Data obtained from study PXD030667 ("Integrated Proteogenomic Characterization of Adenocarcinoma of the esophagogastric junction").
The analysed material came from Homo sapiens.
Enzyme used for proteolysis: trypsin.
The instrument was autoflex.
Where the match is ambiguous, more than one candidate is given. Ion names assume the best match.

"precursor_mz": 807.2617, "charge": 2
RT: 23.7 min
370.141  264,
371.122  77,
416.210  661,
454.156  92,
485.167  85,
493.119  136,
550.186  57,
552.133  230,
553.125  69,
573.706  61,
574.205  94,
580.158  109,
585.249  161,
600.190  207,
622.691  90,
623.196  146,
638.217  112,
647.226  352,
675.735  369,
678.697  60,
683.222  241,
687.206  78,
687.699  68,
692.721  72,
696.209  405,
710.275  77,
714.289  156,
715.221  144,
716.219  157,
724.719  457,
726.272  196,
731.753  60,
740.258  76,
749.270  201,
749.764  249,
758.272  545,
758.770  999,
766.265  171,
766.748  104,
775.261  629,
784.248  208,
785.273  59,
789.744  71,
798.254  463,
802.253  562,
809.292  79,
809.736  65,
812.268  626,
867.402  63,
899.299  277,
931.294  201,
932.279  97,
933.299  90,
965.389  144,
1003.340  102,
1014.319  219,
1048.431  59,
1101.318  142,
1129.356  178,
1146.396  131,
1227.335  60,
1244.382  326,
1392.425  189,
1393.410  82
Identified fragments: y3 (370.141), y4 (485.167), y5 (600.190), y6 (715.221), y7 (802.253), y8 (931.294), y10 (1227.335), b5 (683.222), b6 (812.268), b7 (899.299), b8 (1014.319), b9 (1129.356), b10 (1244.382), b10²⁺ (622.691), b11²⁺ (696.209), b12²⁺ (724.719), y7-H2O (784.248), b5-H3PO4 (585.249), b6-H3PO4 (714.289), b10-H3PO4 (1146.396), b10-H3PO4²⁺ (573.706), b11-H3PO4²⁺ (647.226), b11-H2O²⁺ (687.206), b11-NH3²⁺ (687.699), b12-H3PO4²⁺ (675.735), p-H3PO4²⁺ (758.272), p-CH4SO²⁺ (775.261), p-H2O²⁺ (798.254), internal-DDDM(ox) (493.119), p-H3PO4²⁺ iso1 (758.770)
Peptide candidates:
1. KEES(ph)EESDDDM(ox)GF (prob. 99%)
Formula: C60H89N14O34PS | Error: -2.2 ppm | Explained intensity: 67% | Bond coverage: 9 of 12 | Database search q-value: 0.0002 | Termini: one end was not made by the enzyme | Residues whose order the peaks leave open: K1-E3, S4-E5